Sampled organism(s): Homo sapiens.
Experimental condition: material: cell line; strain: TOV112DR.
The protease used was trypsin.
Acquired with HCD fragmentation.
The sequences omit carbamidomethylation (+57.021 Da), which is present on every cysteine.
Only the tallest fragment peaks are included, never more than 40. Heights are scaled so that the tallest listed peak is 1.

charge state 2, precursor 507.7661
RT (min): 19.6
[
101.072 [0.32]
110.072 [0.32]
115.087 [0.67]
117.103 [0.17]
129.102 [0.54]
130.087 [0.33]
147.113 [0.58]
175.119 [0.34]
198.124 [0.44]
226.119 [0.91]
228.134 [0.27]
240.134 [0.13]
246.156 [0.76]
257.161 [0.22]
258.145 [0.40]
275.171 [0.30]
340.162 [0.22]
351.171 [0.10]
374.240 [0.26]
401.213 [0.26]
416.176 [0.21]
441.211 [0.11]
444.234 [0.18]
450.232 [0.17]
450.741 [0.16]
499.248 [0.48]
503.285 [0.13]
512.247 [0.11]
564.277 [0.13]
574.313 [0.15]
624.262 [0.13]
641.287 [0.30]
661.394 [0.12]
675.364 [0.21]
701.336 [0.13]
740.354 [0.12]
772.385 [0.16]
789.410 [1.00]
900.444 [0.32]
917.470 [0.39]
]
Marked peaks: imm(Q) at 101.07, y1-H2O at 129.10, y1-NH3 at 130.09, y1 at 147.11, a2 at 198.12, b2 at 226.12, int(VQ) at 228.13, y2-H2O at 257.16, y2-NH3 at 258.15, y2 at 275.17, b3 at 340.16, y3 at 374.24, int(NTAE) at 416.18, b4 at 441.21, y8-H2O++ at 450.23, parent-NH3++ at 499.25, y4 at 503.29, b5 at 512.25, b6-NH3 at 624.26, b6 at 641.29, y6 at 675.36, b7 at 740.35, y7-NH3 at 772.39, y7 at 789.41, y8-NH3 at 900.44, y8 at 917.47
Best hit: PQNTAEVQK
Posterior probability: 99%
Chemical formula: C42H71N13O16
Calculated mass: 1013.5142 Da
Precursor error: +3.4 ppm
Matched intensity: 71%
Neutral mass: 1013.518 Da
Stretches of unproven order: none